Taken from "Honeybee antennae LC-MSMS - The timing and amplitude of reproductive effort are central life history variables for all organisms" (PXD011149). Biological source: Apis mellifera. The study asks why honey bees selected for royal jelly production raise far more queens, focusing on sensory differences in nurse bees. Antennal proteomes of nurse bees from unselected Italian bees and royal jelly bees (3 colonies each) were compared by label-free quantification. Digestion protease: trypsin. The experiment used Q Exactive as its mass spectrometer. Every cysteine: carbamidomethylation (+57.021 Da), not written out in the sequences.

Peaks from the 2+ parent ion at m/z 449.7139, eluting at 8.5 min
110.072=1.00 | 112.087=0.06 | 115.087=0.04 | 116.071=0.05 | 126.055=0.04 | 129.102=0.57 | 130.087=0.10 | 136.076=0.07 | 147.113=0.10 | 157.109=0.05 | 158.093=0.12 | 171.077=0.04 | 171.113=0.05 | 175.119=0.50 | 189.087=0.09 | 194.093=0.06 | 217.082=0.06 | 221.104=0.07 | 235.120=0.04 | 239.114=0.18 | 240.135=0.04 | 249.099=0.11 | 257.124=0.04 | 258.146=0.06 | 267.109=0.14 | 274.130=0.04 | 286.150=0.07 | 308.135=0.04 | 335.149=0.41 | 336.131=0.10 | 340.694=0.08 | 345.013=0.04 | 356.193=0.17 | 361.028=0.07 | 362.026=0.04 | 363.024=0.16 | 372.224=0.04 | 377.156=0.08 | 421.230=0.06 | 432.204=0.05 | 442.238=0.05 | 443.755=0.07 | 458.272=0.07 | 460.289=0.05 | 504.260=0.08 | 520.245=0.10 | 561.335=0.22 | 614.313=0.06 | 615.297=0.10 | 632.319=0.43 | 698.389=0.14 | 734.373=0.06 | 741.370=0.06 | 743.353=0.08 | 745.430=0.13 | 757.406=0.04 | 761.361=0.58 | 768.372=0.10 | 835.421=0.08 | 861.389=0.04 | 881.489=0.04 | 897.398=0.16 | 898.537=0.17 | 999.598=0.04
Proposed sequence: HEQMPTR (confidence 99%)
Mods: none
Monoisotopic mass: 897.4127 Da
Precursor mass error: +0.6 ppm
Explained intensity: 46%
Cleavages seen: 4 of 6
Stretches of unproven order: M4-T6
Peaks accounted for: {"y1": 175.119, "y4": 504.260, "y5": 632.319, "y6": 761.361, "b2": 267.109, "y1-H2O": 157.109, "y1-NH3": 158.093, "y3-NH3": 356.193, "y5-H2O": 614.313, "y5-NH3": 615.297, "y6-H2O": 743.353, "b2-H2O": 249.099, "b3-H2O": 377.156, "a2": 239.114, "Imm-H": 110.072, "Imm-R-NH3": 112.087}